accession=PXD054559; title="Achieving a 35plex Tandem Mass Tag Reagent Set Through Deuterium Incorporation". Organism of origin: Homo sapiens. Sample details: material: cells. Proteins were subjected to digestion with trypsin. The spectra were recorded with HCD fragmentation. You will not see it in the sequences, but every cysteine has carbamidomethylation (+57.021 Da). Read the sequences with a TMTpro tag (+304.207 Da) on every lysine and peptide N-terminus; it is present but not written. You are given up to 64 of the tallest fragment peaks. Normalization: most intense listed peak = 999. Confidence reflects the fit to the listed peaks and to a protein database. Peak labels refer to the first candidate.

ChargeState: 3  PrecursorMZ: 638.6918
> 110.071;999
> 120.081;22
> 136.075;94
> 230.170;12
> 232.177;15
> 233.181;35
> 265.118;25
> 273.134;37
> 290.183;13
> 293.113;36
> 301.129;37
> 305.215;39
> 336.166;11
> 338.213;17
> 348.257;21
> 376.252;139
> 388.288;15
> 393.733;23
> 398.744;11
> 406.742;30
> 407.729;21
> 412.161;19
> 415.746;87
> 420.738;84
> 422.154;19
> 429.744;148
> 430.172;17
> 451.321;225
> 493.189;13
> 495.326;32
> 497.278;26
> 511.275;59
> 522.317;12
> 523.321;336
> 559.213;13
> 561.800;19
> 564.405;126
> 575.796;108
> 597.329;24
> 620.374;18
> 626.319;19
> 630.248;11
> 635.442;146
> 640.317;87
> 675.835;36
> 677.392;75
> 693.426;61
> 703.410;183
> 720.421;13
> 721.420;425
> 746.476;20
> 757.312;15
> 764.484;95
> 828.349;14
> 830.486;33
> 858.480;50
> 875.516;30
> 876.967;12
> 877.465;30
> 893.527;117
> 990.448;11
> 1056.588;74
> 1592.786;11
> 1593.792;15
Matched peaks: y1 +K 451.321, y2 +L 564.405, y3 +A 635.442, y4 +E 764.484, y5 +E 893.527, y6 +Y 1056.588, y7^2 +H 597.329, b1 +A 376.252, b2 +F 523.321, b3 +P 620.374, b4 +T 721.420, b5 +H 858.480, b5^2 429.744, b6^2 +Y 511.275, b7^2 +E 575.796, b8^2 +E 640.317, b9^2 +A 675.835, y4-H2O 746.476, y5-H2O 875.516, b4-H2O 703.410, b5-H2O^2 420.738, a1 348.257, a2 495.326, a4 693.426, a5 830.486, YE-CO internal 265.118, HY-CO internal 273.134, YE internal 293.113, HY internal 301.129, PTH internal 336.166, HYE-H2O internal 412.161, YEE internal 422.154, HYE internal 430.172, YEEA internal 493.189, HYEE internal 559.213, PTHYEE internal 757.312, Imm-H 110.071, Imm-F 120.081, Imm-Y 136.075, tag ion 305.215
Match: AFPTHYEEALK - confident, 99%
Chemical formula: C77[13C]14H138N16[15N]4O24
Bond coverage: 10 of 10
Protein: Melanoma-associated antigen B2 (MAGEB2, O15479)
Protein's organism: Homo sapiens
Specificity: one end was not made by the enzyme